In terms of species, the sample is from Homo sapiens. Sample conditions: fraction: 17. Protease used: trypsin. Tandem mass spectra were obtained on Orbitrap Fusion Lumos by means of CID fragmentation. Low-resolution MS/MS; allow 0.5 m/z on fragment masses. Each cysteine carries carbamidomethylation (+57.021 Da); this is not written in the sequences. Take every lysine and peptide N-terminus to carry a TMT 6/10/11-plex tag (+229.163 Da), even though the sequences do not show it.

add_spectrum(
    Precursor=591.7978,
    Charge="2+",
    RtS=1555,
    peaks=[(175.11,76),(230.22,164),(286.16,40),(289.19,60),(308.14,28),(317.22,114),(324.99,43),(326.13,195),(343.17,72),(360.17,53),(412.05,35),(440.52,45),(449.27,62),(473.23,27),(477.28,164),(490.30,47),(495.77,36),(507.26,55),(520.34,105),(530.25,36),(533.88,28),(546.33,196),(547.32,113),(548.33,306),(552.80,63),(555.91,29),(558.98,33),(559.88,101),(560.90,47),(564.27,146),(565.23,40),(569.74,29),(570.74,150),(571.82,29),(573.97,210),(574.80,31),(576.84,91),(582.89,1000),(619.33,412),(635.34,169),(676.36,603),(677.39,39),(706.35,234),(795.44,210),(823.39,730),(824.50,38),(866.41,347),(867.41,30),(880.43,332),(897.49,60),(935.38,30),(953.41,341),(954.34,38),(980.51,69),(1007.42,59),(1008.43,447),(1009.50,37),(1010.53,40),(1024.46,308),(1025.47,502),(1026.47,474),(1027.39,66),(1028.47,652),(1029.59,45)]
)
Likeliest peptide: SCAAGFGQR
Posterior probability: 99%
Next best: none
Error: -0.3 ppm
Backbone bonds with an ion: 8 of 8
Observed mass: 1181.581 Da
Stretches of unproven order: none
Explained peaks: 582.89 -> precursor-H2O²⁺, 823.39 -> b6, 676.36 -> b5, 1008.43 -> b8, 619.33 -> b4, 866.41 -> y8, 880.43 -> b7, 548.33 -> b3, 706.35 -> y7, 795.44 -> a6, 546.33 -> y5-H2O, 635.34 -> y6, 477.28 -> b2, 564.27 -> y5, 317.22 -> b1, 520.34 -> a3, 175.11 -> y1, 343.17 -> y3-NH3, 980.51 -> a8, 449.27 -> a2, 289.19 -> a1, 507.26 -> y4, 360.17 -> y3, 490.30 -> y4-NH3, 286.16 -> y2-NH3, 565.23 -> y5+i, 677.39 -> b5+i, 824.50 -> b6+i, 1009.50 -> b8+i, 530.25 -> b3-H2O, 867.41 -> y8+i